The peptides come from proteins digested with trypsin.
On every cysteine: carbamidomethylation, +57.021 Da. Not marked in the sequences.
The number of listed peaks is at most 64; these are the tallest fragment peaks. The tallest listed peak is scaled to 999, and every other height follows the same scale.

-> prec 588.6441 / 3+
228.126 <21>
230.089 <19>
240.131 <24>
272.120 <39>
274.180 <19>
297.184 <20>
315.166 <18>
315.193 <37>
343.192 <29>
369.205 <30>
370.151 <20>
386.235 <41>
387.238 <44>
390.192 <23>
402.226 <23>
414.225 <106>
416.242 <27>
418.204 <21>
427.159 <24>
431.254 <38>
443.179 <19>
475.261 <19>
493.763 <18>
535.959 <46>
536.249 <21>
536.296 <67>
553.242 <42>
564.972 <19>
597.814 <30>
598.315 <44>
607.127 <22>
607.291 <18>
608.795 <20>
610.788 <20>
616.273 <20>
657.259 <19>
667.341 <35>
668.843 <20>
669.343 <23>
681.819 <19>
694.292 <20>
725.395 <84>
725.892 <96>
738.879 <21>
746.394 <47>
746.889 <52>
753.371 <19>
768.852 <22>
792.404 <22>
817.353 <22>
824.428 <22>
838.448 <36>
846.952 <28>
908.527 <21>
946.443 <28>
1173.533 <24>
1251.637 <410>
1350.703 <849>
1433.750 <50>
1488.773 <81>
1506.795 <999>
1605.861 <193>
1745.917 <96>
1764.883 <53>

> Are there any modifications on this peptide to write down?
None to report.

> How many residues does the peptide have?
Residue count: 18.

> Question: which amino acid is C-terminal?
K = lysine.

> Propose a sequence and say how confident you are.
ASVGVVGNGDHNLINIGK (prob. 99%)

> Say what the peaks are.
y15 = 1506.795 | y13 = 1350.703 | y12 = 1251.637 | y16 = 1605.861 | y14++ iso1 = 725.892 | y14++ = 725.395 | y15-H2O = 1488.773 | y16+++ iso1 = 536.296 | y16+++ = 535.959 | y11++ iso1 = 598.315 | y7++ = 386.235 | y4 = 431.254 | y17-NH3++ = 838.448 | b14++ = 667.341 | y11++ = 597.814 | y17++ = 846.952 | b3-H2O = 240.131 | y8 = 908.527 | y17+++ = 564.972 | b4 = 315.166